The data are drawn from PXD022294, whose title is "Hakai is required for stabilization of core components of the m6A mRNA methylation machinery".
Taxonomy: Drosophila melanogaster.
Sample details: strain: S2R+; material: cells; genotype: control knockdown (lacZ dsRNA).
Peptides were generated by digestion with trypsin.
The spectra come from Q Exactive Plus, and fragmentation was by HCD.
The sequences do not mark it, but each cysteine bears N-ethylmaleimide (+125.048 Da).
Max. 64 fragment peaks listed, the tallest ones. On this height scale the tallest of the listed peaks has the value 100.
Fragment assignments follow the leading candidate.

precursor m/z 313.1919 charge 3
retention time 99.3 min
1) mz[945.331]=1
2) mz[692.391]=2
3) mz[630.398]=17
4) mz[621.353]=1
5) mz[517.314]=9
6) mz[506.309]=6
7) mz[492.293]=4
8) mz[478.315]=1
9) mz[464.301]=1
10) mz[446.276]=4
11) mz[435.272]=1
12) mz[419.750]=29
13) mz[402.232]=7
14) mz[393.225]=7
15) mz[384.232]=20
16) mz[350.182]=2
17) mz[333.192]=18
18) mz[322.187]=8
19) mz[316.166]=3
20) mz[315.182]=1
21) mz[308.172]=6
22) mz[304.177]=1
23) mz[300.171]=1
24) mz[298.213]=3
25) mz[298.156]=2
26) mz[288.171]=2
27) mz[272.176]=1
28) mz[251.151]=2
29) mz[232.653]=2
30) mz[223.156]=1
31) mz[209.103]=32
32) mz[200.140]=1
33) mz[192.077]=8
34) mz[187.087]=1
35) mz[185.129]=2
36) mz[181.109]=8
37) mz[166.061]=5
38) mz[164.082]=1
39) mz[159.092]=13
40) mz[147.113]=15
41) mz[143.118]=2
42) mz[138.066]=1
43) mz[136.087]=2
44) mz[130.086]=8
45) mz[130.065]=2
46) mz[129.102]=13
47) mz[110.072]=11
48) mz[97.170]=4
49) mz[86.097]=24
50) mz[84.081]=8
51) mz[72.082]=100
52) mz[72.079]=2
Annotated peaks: 147.113 (y1), 333.192 (y2), 446.276 (y3), 517.314 (y4), 630.398 (y5), 384.232 (y6^2+), 419.750 (y7^2+), 308.172 (b3), 492.293 (b5), 129.102 (y1-H2O), 130.086 (y1-NH3), 315.182 (y2-H2O), 316.166 (y2-NH3), 143.118 (a2), 464.301 (a5), 181.109 (AH-CO internal), 185.129 (LA internal), 209.103 (AH internal), 223.156 (HL-CO internal), 251.151 (HL internal), 272.176 (IW-CO internal), 298.213 (LAI internal), 300.171 (IW internal), 322.187 (AHL internal), 393.225 (AHLA internal), 435.272 (HLAI internal), 72.082 (Imm-V), 84.081 (Imm-K-NH3), 86.097 (Imm-L/I), 110.072 (Imm-H), 159.092 (Imm-W)
What it could be:
* VAHLAIWK	near certain
Modified residues: none
Monoisotopic mass: 936.5545 Da
Mass error: -0.7 ppm
Intensity explained: 87%
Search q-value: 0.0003
Taxon: Drosophila melanogaster
Measured neutral mass: 936.554 Da